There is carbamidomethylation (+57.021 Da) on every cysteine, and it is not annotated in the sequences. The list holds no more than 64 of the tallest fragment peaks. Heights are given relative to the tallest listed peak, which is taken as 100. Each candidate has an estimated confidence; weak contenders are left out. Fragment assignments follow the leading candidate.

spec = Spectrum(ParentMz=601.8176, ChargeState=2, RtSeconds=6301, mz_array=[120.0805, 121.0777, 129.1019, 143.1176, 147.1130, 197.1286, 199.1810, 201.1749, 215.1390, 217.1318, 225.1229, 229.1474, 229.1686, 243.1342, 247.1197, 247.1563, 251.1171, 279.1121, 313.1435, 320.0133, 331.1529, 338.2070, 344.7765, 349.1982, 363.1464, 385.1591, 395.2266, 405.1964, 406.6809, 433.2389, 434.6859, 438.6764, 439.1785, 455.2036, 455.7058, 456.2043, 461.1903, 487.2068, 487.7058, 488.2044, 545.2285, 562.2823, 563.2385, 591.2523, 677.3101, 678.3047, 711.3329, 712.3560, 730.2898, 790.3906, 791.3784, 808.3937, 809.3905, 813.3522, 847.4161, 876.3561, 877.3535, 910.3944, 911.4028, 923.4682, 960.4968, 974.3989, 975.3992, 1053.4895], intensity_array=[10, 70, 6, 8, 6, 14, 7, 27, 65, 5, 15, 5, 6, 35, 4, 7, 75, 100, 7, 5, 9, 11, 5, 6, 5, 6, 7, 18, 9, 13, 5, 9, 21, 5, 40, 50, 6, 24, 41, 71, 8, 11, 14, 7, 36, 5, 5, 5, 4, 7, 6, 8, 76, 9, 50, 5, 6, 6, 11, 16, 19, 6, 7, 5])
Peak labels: a2 = 215.1390, y8 = 847.4161, y6 = 677.3101, b2 = 243.1342, y9 = 960.4968, b2-H2O = 225.1229, y4 = 433.2389, b3-H2O = 338.2070, y5 = 562.2823, y7 = 790.3906, b4-H2O = 395.2266, y1 = 147.1130, y1-H2O = 129.1019
Proposed peptide: ELLGIDESQAK - 0.99
Chemical formula: C51H87N13O20 | Mass error: +1.3 ppm | Share of listed intensity explained: 24% | Backbone bonds with an ion: 7 of 10 | Order not fixed by the main ion series: E1-L2, S8-A10

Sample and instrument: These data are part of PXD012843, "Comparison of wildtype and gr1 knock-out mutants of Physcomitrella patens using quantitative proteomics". Taxonomy: Physcomitrium patens. Cleaved with trypsin. Acquisition details: instrument Q Exactive, fragmentation HCD.